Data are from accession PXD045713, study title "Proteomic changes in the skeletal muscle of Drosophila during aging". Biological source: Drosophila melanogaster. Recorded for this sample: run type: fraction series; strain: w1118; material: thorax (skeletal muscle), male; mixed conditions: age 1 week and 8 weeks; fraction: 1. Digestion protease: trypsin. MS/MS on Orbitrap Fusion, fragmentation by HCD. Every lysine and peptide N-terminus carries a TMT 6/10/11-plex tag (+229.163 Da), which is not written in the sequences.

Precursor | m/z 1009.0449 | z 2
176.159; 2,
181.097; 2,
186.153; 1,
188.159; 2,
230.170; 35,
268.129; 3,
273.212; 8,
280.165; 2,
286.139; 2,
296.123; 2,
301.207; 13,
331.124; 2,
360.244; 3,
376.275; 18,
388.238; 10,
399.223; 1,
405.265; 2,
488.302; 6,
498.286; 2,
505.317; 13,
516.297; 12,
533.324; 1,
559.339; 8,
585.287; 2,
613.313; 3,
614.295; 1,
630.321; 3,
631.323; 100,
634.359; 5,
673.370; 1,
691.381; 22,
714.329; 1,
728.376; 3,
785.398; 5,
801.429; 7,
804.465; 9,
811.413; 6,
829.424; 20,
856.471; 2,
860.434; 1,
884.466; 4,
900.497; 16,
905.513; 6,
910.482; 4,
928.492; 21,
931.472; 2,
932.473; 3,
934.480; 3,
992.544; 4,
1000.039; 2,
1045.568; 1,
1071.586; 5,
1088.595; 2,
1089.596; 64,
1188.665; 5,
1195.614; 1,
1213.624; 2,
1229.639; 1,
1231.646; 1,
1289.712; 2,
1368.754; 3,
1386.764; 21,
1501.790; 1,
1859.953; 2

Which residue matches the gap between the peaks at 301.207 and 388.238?
The interval measures 87.031 and matches serine (S), residue mass 87.032.

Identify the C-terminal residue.
K, lysine.

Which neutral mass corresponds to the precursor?
A neutral mass of 2016.075 Da follows from (m/z − 1.00728) × 2.

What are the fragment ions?
230.170: whole tag
268.129: int PST-H2O
273.212: a1
286.139: int PST
301.207: b1
331.124: int SQD
360.244: a2
376.275: y1
388.238: b2
399.223: int PSTI
488.302: a3
498.286: b3-H2O
505.317: y2
516.297: b3
585.287: int PSTIGE
613.313: b4-H2O
614.295: b4-NH3
631.323: b4
634.359: y3
673.370: y4-H2O
691.381: y4
728.376: b5
801.429: a6
804.465: y5
811.413: b6-H2O
829.424: b6
900.497: a7
905.513: y6
910.482: b7-H2O
928.492: b7
992.544: y7
1000.039: p-H2O²⁺
1071.586: y8-H2O
1089.596: y8
1188.665: y9
1195.614: b10-H2O
1213.624: b10
1289.712: y10
1368.754: y11-H2O
1386.764: y11
1501.790: y12

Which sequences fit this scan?
ASQDPTVPSTIGEEK (99%)

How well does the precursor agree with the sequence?
The calculated m/z equals 1009.0463; accordingly, the error equals -1.4 ppm.

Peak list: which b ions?
b1, b2, b3, b4, b5, b6, b7 and b10.